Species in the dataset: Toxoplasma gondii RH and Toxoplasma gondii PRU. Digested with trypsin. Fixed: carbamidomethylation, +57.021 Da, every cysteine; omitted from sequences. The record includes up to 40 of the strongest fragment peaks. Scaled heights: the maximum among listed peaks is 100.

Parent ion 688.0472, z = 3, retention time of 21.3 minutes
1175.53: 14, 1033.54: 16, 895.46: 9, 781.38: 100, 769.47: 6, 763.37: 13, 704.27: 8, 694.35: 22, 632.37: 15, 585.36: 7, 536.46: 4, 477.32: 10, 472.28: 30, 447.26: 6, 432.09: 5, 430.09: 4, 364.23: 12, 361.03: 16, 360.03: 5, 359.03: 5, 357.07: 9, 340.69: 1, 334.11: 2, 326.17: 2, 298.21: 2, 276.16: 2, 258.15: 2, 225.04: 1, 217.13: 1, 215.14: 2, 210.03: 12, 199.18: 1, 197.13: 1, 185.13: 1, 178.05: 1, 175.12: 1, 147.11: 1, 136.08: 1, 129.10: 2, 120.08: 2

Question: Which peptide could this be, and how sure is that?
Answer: LLHIPTGDGEM[Oxidation]LAILPVEK
Est. probability: 0.99

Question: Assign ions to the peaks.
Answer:
472.28,y4
694.35,y13^2
1033.54,b10
364.23,b3
477.32,b4
585.36,y5
769.47,y7
326.17,PVE internal
129.10,y1-18
334.11,GEM[Oxidation] internal
276.16,y2
298.21,LAI internal
258.15,y2-18
147.11,y1
199.18,a2